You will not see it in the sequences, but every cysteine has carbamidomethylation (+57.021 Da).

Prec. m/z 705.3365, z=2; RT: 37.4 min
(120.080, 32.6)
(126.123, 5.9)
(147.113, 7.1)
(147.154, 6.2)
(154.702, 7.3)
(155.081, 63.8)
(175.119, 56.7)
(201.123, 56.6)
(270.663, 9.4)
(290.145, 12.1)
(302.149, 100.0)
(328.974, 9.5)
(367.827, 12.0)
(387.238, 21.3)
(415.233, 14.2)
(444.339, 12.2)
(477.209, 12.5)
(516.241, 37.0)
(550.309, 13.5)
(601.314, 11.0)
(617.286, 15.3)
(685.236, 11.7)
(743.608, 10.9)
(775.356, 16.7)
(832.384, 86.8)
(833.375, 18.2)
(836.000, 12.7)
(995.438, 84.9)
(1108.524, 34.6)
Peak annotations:
175.119  y1 +R
290.145  y2 +D
516.241  y4 +PE
617.286  y5 +T
775.356  y7 +SA
832.384  y8 +G
995.438  y9 +Y
1108.524  y10 +L
155.081  b2 +PG
302.149  b3 +F
415.233  b4 +L
387.238  a4
120.080  immonium F
Best hit: PGFLYGSATPEDR
Probability correct: 0.99
Molecular formula: C63H92N16O21; Bonds covered: 9 of 12; Protein: Alpha-sarcoglycan (SGCA, Q16586); Protein positions: 86-98; Organism: Homo sapiens; Neutral mass: 1408.658 Da

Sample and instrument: The specimen is from Homo sapiens. The technique used to fragment the peptides was HCD.